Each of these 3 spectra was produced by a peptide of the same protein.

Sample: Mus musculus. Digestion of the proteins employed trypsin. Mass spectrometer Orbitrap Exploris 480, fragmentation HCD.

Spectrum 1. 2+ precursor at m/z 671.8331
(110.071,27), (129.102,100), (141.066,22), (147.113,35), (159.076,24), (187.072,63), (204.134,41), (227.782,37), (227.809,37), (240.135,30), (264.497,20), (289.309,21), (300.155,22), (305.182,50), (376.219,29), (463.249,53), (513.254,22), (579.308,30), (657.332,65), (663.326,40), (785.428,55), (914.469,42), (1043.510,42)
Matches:
  GELEEKGHSATGK, secure
Labelled peaks: 110.071 [Imm-H] | 129.102 [y1-H2O] | 147.113 [y1] | 159.076 [a2] | 187.072 [b2] | 204.134 [y2] | 300.155 [b3] | 305.182 [y3] | 376.219 [y4] | 463.249 [y5] | 513.254 [y10-H2O++] | 657.332 [y7] | 663.326 [parent-NH3++] | 785.428 [y8] | 914.469 [y9] | 1043.510 [y10]

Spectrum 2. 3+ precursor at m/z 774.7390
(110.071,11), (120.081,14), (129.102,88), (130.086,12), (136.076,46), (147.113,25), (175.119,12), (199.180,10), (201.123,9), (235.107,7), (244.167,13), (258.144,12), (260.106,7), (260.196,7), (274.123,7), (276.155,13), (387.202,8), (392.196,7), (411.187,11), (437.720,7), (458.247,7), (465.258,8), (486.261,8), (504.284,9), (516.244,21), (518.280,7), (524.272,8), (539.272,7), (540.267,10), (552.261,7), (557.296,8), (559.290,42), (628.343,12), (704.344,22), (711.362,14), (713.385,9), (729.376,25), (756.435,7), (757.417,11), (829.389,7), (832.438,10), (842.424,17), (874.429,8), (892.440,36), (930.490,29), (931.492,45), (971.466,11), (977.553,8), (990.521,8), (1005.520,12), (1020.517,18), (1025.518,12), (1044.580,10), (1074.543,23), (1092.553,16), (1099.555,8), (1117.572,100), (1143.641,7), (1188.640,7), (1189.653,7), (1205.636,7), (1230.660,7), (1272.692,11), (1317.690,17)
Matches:
  KLEDAATYLSLPSTKGELEEK, secure
Labelled peaks: 129.102 [y1-H2O] | 130.086 [y1-NH3] | 136.076 [Imm-Y] | 147.113 [y1] | 201.123 [int(LS)] | 258.144 [y2-H2O] | 276.155 [y2] | 437.720 [b8-H2O++] | 458.247 [y8-H2O++] | 486.261 [b4] | 518.280 [y4] | 540.267 [b5-NH3] | 557.296 [b5] | 559.290 [y10++] | 704.344 [y6] | 711.362 [b7-H2O] | 729.376 [b7] | 832.438 [y7] | 874.429 [b8-H2O] | 892.440 [b8] | 1005.520 [b9] | 1020.517 [y9] | 1074.543 [b10-H2O] | 1092.553 [b10] | 1099.555 [y10-H2O] | 1117.572 [y10] | 1205.636 [b11] | 1230.660 [y11] | 1317.690 [y12]

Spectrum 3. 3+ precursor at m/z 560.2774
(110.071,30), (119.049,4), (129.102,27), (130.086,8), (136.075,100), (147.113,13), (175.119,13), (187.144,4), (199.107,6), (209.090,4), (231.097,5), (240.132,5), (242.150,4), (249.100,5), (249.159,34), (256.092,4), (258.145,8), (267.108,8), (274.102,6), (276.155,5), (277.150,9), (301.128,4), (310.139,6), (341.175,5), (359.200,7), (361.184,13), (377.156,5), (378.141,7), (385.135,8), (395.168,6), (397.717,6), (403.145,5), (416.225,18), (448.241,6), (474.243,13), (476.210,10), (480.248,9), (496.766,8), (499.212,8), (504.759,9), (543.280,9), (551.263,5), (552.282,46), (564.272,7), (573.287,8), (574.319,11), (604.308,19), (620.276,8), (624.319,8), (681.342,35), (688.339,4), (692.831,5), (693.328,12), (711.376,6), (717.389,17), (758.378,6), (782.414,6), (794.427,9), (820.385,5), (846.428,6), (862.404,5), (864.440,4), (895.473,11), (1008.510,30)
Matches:
  YLQEHPEAHGQIEK, secure
Labelled peaks: 110.071 [Imm-H] | 129.102 [y1-H2O] | 130.086 [y1-NH3] | 136.075 [Imm-Y] | 147.113 [y1] | 242.150 [int(LQ)] | 249.100 [int(EH-H2O)] | 249.159 [a2] | 258.145 [y2-H2O] | 267.108 [int(EH)] | 276.155 [y2] | 377.156 [int(QEH-H2O)] | 395.168 [int(QEH)] | 476.210 [b8-NH3++] | 504.759 [y9++] | 573.287 [y10++] | 574.319 [y5] | 620.276 [int(PEAHGQ)] | 692.831 [y12-H2O++] | 693.328 [b12-H2O++] | 711.376 [y6] | 758.378 [y13++] | 782.414 [y7] | 1008.510 [y9]

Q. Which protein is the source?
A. Dedicator of cytokinesis protein 1 (Dock1, Q8BUR4).